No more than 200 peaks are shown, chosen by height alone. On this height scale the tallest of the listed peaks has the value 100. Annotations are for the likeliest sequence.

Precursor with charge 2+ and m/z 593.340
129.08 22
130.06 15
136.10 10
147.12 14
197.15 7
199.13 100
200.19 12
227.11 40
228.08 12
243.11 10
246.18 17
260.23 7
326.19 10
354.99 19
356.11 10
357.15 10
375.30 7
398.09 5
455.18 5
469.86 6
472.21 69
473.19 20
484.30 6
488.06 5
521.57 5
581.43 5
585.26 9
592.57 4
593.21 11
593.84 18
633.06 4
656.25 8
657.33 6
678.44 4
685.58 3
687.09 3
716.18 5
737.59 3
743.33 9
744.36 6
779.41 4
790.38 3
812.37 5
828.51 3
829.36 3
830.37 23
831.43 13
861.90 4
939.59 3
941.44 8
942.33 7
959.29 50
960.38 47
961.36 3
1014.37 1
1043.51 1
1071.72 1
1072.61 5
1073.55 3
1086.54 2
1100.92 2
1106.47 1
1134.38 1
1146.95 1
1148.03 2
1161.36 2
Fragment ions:
129.08: y1-H2O
147.12: y1
199.13: a2
227.11: b2
246.18: y2
356.11: b3
357.15: y3-H2O
455.18: y4-NH3
472.21: y4
473.19: y4 isotope
585.26: y5
656.25: y6
743.33: y7
744.36: y7 isotope
812.37: y8-H2O
830.37: y8
831.43: y8 isotope
941.44: y9-H2O
959.29: y9
1072.61: y10
1073.55: y10 isotope
Best match: LIESSALPEVK
Probability correct: 0.99
Molecular formula: C53H92N12O18
Calculated monoisotopic mass: 1184.6653 Da
Intensity explained: 60%
Backbone bonds with an ion: 9 of 10
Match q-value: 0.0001
Protein's organism: Xenopus laevis
Neutral mass: 1184.665 Da

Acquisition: This one is from Xenopus laevis. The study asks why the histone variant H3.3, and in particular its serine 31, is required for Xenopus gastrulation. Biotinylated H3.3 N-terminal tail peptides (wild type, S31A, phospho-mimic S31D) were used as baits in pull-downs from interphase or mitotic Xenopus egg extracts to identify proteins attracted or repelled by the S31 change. Recorded for this sample: material: egg extract; extract: biotinylated H3.3 N-terminal tail peptide pull-down, streptavidin beads. Proteins were subjected to digestion with trypsin. Measured on Orbitrap Fusion (HCD). Fragments were measured at unit resolution, so match them within 0.5 m/z.